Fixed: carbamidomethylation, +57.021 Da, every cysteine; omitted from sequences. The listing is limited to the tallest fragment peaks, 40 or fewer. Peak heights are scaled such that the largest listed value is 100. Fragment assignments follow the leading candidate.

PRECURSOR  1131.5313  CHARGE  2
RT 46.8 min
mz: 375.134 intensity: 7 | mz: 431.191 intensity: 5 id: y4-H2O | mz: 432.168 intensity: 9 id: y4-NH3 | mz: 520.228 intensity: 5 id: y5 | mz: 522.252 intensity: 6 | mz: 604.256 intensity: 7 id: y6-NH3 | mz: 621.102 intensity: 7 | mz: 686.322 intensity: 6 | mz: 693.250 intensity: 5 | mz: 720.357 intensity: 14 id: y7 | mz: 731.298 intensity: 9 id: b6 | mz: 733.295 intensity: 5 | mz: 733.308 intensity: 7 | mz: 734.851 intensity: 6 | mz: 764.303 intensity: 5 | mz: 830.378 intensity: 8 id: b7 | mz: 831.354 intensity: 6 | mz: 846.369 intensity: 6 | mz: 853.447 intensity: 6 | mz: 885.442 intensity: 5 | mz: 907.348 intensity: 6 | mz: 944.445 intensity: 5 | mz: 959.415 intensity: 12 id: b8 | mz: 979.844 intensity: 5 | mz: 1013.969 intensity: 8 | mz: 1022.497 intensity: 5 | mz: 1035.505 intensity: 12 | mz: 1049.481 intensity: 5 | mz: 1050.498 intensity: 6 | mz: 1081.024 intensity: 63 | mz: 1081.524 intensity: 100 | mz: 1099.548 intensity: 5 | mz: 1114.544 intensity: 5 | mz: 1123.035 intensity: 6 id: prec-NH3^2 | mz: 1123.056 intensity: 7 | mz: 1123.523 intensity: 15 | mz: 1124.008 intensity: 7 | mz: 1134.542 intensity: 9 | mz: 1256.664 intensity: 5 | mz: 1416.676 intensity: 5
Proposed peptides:
#1 KCDPTEVELDNQIVTATQSN (0.85)
Calculated monoisotopic mass: 2261.0482 Da
Source protein: Immunoglobulin J chain (JCHAIN, P01591)
Position in protein: 93-112
Organism: Homo sapiens
Specificity: one end was not made by the enzyme
Order not fixed by the main ion series: K1-E6, L9-I13, V14-T15, A16-N20

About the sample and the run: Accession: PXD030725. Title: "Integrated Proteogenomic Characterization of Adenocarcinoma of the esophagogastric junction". The sample comes from Homo sapiens. Digested with trypsin. The instrument used was autoflex.